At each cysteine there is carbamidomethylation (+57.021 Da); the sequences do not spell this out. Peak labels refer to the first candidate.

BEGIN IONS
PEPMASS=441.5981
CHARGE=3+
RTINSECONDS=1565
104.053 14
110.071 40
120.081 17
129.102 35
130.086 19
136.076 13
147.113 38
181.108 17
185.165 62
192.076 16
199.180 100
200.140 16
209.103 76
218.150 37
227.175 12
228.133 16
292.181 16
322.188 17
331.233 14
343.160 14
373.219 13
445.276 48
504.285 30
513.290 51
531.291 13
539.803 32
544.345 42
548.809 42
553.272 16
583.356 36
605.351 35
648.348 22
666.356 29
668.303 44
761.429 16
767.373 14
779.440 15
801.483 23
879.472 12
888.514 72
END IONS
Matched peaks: {"a2": 199.18, "int AH": 209.10, "y9": 888.51, "y10++": 513.29, "y4": 445.28, "y11++": 548.81, "y5": 544.35, "imm(H)": 110.07, "y1": 147.11, "y2": 218.15, "y12++": 605.35, "y1-H2O": 129.10, "y11-H2O++": 539.80, "b7": 666.36, "y8": 801.48, "b7-H2O": 648.35, "y1-NH3": 130.09, "int IAH": 322.19, "int AH-CO": 181.11, "int NL": 228.13, "b8-H2O": 761.43, "y2-H2O": 200.14, "b8": 779.44, "y3": 331.23, "b2": 227.18}
Top hit: LIAHSGSLVNLAK
Confidence: 99%
Not ruled out: nothing close
Calculated mass: 1321.7718 Da
Error: +0.5 ppm
Intensity explained: 72%
Bonds covered: 11 of 12
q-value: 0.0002

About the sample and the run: Conditions of this sample: material: salivary glands (mature females); extract: soluble protein, trypsin digest. Digestion enzyme: trypsin. Acquisition was done on Q Exactive Plus.